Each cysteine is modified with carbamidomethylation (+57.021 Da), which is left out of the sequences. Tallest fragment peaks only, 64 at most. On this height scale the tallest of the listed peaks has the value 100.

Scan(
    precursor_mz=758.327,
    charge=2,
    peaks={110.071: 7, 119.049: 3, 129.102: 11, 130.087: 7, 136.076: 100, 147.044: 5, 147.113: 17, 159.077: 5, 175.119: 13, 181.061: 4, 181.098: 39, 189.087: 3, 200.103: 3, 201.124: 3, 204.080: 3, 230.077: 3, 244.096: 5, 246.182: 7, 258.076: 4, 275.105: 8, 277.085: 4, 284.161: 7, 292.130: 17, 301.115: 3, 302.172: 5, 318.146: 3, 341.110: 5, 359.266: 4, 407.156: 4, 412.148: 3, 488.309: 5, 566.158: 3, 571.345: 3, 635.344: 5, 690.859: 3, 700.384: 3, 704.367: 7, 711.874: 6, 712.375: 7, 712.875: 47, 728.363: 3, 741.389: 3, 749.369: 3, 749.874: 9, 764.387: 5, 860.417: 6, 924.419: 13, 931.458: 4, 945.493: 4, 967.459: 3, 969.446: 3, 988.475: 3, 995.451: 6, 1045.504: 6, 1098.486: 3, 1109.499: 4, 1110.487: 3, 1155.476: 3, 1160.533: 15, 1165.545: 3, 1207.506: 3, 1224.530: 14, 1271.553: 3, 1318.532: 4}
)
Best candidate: YQDNACEM(+15.99)ELVK
Estimated confidence: confident, 99%
Modified residues: oxidation on M8
Chemical formula: C62H98N16O24S2
Intensity explained: 55%
Bond coverage: 10 of 11
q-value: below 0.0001
Marked peaks:
y1-H2O+ 129.102
y1-NH3+ 130.087
immonium Y 136.076
y1+ 147.113
DN internal 230.077
QD internal 244.096
y2+ 246.182
b2-NH3+ 275.105
EM(+15.99) internal 277.085
b2+ 292.130
DNA internal 301.115
y3+ 359.266
b3+ 407.156
y4+ 488.309
CEM(+15.99)E internal 566.158
y5-CH4SO+ 571.345
y5+ 635.344
y6-CH4SO+ 700.384
y6+ 764.387
y7-CH4SO+ 860.417
y7+ 924.419
y8-CH4SO+ 931.458
y8+ 995.451
y9-CH4SO+ 1045.504
y9+ 1109.499
y10-CH4SO+ 1160.533
y10-NH3+ 1207.506
y10+ 1224.530

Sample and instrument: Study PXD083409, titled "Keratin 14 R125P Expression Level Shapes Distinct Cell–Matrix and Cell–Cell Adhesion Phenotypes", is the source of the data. In terms of species, the sample is from Homo sapiens. The sample: material: integrin adhesion complexes from keratinocytes; time: 72 h culture; extract: DTBP-crosslinked integrin adhesion complex isolation, in-gel trypsin digestion. Enzyme: trypsin. Data acquired on Q Exactive HF.